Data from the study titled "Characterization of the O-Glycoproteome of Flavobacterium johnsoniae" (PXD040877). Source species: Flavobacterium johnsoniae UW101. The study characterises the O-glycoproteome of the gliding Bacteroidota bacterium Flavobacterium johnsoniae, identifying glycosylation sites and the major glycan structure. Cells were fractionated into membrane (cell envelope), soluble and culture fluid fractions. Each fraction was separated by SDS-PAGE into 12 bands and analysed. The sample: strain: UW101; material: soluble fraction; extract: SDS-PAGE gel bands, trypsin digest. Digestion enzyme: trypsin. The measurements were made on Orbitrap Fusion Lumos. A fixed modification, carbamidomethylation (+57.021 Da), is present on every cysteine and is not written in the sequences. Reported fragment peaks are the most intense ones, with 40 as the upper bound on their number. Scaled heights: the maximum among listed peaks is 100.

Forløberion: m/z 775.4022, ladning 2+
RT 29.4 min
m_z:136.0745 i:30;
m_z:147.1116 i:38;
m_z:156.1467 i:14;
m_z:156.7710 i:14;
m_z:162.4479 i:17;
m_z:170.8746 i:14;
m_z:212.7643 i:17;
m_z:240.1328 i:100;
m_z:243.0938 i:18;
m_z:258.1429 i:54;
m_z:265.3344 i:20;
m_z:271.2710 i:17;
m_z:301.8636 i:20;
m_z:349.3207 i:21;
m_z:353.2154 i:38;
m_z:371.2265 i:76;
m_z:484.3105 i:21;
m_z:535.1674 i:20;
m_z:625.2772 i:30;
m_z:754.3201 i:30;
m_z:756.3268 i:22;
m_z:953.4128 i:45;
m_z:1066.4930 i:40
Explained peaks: 147.1116 -> y1+ +K, 625.2772 -> y5+, 754.3201 -> y6+ +E, 953.4128 -> y8+ +AQ, 1066.4930 -> y9+ +L, 258.1429 -> b2+ +EK, 371.2265 -> b3+ +L, 484.3105 -> b4+ +I, 240.1328 -> b2-H2O+, 353.2154 -> b3-H2O+
Putative peptide: EKLILAQESFDEK (confidence 99%)
Elemental formula: C69H112N16O24; Calculated mass: 1548.8035 Da; Mass error: -8.8 ppm; Bonds covered: 7 of 12; Source protein: Sulfite reductase (Ferredoxin) (Fjoh_1504, A5FJT6); Position in protein: 588-600; Taxon: Flavobacterium johnsoniae; Neutral mass: 1548.790 Da